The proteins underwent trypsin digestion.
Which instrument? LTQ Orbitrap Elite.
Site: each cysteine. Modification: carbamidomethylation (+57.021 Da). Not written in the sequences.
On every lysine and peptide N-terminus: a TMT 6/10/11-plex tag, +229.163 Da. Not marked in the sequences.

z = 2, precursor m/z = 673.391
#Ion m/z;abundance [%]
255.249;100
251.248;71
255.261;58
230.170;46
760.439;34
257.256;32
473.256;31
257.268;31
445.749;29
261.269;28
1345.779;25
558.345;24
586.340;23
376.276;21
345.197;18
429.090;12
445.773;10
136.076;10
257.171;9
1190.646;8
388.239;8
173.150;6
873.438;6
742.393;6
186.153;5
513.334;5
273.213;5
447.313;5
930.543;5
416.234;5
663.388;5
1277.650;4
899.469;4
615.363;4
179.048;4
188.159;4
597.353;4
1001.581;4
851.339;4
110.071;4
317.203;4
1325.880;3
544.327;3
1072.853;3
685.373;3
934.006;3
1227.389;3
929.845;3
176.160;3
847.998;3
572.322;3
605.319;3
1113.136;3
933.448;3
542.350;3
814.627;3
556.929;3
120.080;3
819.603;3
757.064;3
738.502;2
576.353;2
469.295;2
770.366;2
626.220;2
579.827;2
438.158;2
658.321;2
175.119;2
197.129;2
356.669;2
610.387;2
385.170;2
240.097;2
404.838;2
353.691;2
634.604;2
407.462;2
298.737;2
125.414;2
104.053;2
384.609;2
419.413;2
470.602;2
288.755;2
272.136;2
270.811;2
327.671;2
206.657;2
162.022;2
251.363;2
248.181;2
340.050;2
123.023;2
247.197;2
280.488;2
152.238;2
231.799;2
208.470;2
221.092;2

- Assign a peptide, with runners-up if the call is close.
  DAGLPSEAK [0.99]

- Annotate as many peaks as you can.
  intact tag	230.170
a1	317.203
b1	345.197
y1	376.276
int. PSEA	385.170
a2	388.239
b2	416.234
y2	447.313
b3	473.256
y3-H2O	558.345
y3	576.353
b4	586.340
y4	663.388
y5	760.439
b7	899.469
y7	930.543
y8	1001.581
precursor	1345.779